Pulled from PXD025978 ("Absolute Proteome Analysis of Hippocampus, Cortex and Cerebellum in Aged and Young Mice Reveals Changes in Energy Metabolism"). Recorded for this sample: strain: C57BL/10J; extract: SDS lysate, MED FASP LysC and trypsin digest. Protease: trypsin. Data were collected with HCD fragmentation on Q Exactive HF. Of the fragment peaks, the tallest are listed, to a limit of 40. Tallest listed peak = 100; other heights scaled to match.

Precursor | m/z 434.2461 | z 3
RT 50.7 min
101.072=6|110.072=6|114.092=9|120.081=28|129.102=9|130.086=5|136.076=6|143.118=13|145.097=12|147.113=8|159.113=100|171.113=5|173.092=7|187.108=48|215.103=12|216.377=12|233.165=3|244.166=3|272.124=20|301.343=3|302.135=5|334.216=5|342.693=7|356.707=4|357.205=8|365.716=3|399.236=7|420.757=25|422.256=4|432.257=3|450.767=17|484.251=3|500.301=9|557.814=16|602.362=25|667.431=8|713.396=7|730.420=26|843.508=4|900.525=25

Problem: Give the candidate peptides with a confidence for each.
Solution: SVDVGLQGLREK
Confidence in the match: 0.99
Lower-ranked matches: none close

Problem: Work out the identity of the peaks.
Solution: 101.072 Q immonium; 129.102 y1-18; 130.086 y1-17; 143.118 int(GL-28); 147.113 y1; 159.113 a2; 171.113 int(GL); 187.108 b2; 215.103 int(VD); 272.124 int(DVG); 302.135 b3; 356.707 y6-18^2+; 357.205 y6-17^2+; 365.716 y6^2+; 399.236 int(LRE); 422.256 y7^2+; 432.257 y3; 450.767 y8^2+; 500.301 y9^2+; 557.814 y10^2+; 602.362 y5; 713.396 y6-17; 730.420 y6; 843.508 y7; 900.525 y8

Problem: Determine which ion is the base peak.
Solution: At m/z 159.113: a2, corresponding to the first 2 residues (SV), charge 1+, minus CO.

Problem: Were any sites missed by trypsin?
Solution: 1, on the C-terminal side of R10.

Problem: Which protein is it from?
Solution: SEC14 domain and spectrin repeat-containing protein 1 (Sestd1, Q80UK0), residues 426 to 437.